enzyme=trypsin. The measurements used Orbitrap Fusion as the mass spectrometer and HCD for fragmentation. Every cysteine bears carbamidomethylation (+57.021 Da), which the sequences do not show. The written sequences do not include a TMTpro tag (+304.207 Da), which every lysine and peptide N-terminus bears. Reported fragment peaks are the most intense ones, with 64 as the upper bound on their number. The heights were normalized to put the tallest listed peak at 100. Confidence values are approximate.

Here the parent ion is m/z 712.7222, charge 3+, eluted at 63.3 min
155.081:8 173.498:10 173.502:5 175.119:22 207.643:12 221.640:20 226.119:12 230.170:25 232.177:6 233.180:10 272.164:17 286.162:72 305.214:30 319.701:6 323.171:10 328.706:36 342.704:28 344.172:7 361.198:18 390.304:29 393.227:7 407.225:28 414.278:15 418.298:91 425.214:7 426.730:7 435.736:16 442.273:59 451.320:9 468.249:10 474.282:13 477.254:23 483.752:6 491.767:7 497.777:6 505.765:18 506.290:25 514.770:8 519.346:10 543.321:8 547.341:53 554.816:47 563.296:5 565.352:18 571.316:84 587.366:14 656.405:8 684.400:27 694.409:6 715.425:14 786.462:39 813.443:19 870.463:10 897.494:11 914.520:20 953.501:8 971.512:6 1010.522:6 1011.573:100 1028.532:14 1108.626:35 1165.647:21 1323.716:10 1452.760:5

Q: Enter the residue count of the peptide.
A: 16 residues in total.

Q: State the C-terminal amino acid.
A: R, that is, arginine.

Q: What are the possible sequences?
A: HEIEGTGPPQAQLLWR - near certain

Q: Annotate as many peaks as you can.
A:
- GP internal, 155.081
- y1, 175.119
- b1++, 221.640
- PQ internal, 226.119
- b2++, 286.162
- tag ion, 305.214
- PPQ internal, 323.171
- b3++, 342.704
- y2-NH3, 344.172
- y2, 361.198
- b4++, 407.225
- a1, 414.278
- PQAQ internal, 425.214
- b5-H2O++, 426.730
- b5++, 435.736
- b1, 442.273
- y3, 474.282
- b6-H2O++, 477.254
- y8-NH3++, 497.777
- b7-H2O++, 505.765
- y8++, 506.290
- b7++, 514.770
- a2, 543.321
- y9++, 554.816
- b8++, 563.296
- b2, 571.316
- y4, 587.366
- a3, 656.405
- b3, 684.400
- y5, 715.425
- y6, 786.462
- b4, 813.443
- b5, 870.463
- y7-NH3, 897.494
- y7, 914.520
- b6-H2O, 953.501
- b6, 971.512
- b7-H2O, 1010.522
- y8, 1011.573
- b7, 1028.532
- y9, 1108.626
- y10, 1165.647
- y12, 1323.716
- y13, 1452.760

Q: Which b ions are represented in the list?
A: b1, b2, b3, b4, b5, b6, b7 and b8.

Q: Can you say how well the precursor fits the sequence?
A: theoretical_mz=712.7222; error=0.0 ppm.

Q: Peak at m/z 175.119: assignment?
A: What appears at m/z 175.119 is y1, namely the last residue (R), charge 1+.

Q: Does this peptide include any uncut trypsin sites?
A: Missed cleavages: none.